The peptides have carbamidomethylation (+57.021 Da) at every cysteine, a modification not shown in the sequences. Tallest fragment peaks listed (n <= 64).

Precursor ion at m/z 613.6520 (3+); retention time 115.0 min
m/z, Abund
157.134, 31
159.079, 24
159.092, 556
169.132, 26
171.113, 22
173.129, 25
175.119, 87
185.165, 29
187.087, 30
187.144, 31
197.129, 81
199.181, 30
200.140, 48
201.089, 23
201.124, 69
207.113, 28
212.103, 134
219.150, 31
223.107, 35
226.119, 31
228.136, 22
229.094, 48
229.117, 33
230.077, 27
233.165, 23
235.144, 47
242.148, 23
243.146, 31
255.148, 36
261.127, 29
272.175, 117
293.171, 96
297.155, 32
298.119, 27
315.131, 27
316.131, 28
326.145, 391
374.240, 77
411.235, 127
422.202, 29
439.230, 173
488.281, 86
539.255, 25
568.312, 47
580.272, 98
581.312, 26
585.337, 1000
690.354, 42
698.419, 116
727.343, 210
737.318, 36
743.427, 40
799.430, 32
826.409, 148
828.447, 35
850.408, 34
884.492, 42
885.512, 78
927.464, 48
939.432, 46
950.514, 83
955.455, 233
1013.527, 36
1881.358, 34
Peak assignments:
374.240: y3 +NIK
488.281: y4 +N
585.337: y5 +P
293.171: y5++
698.419: y6 +I
884.492: y7 +W
1013.527: y8 +E
243.146: b2 +KN
580.272: b5 +SSY
727.343: b6 +F
826.409: b7 +V
955.455: b8 +E
568.312: y5-NH3
226.119: b2-NH3
200.140: internal-NI-CO
201.124: internal-VE-CO
212.103: internal-PN
228.136: internal-NI
229.094: internal-NN
229.117: internal-VE
298.119: internal-EW-H2O
316.131: internal-EW
326.145: internal-PNN
439.230: internal-IPNN
159.092: imm W
Rank 1: KNSSYFVEWIPNNIK
Match probability: 0.99
Modified residues: none
Calculated mass: 1837.9363 Da
Intensity explained: 70%
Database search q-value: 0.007
Cleavage: one end was not made by the enzyme

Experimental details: The peptides result from digestion with trypsin. Data acquired on Q Exactive.